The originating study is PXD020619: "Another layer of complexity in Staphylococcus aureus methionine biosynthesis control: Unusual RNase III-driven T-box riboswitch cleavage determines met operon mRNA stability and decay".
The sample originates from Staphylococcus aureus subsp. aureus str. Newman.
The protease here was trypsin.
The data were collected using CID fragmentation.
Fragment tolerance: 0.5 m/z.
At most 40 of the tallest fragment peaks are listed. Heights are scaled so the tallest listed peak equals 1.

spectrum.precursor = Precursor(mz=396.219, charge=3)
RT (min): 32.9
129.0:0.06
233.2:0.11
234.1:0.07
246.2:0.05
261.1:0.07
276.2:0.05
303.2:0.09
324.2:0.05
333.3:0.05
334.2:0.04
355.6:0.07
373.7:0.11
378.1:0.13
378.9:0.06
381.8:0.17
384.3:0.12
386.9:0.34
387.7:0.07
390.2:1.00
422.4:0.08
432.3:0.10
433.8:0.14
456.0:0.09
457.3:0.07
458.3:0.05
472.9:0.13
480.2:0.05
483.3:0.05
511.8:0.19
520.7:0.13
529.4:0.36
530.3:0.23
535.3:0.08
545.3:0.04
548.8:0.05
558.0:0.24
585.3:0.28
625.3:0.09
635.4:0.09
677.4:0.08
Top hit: QVREEIEVGK (prob. 0.99)
Modified residues: none
Share of listed intensity explained: 44%
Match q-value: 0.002
Source protein: Adenylosuccinate lyase (purB, Q99SX9)
Protein's organism: Staphylococcus aureus
Observed mass: 1185.635 Da
Order not shown by the fragments: V8-K10
Peak identities:
| m/z | ion |
|---|---|
| 303.2 | y3 |
| 432.3 | y4 |
| 545.3 | y5 |
| 480.2 | y8++ |
| 529.4 | y9++ |
| 384.3 | b3 |
| 378.1 | b6++ |
| 129.0 | y1-H2O |
| 433.8 | b7-H2O++ |
| 483.3 | b8-H2O++ |
| 511.8 | b9-H2O++ |
| 390.2 | precursor-H2O+++ |